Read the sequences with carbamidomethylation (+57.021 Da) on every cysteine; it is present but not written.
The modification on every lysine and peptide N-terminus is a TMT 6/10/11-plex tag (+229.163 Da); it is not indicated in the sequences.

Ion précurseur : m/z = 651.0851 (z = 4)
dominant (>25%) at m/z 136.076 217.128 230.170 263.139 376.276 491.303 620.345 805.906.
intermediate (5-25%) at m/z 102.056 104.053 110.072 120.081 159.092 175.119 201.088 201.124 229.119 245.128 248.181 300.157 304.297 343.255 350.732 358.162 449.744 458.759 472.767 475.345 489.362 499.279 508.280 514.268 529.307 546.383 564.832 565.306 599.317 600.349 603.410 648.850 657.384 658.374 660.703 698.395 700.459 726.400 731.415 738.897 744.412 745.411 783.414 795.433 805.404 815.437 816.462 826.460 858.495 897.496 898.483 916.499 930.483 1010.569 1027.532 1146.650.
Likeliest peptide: LEGAGSATVAEVEMPFYEDK (confident)
PTMs: only the fixed ones
Formula: C110[13C]8H183N23[15N]2O38S
Calculated mass: 2600.3086 Da
Precursor mass error: +1.0 ppm
Protein match: Microtubule-associated protein 2 (Map2, P15146)
Protein positions: 547-566
Matched peaks: E immonium at 102.056, M immonium at 104.053, F immonium at 120.081, Y immonium at 136.076, int(AE) at 201.088, int(TV) at 201.124, int(EV) at 229.119, cleaved tag at 230.170, int(PF) at 245.128, int(VAE) at 300.157, b1 at 343.255, int(EVE) at 358.162, y1 at 376.276, y2 at 491.303, y6(2+) at 514.268, b4 at 600.349, y3 at 620.345, b5 at 657.384, b6-H2O at 726.400, b6 at 744.412, y4 at 783.414, b7 at 815.437, b8-H2O at 898.483, b8 at 916.499, y5 at 930.483, y6 at 1027.532

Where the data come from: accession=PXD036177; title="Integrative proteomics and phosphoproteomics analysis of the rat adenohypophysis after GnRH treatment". The sample analysed here came from Rattus norvegicus. The sample: material: adenohypophysis; multiplexed conditions: negative control and GnRH (gonadorelin) treated. The protease used was trypsin. The mass spectrometer used was Q Exactive HF, with HCD as the fragmentation method.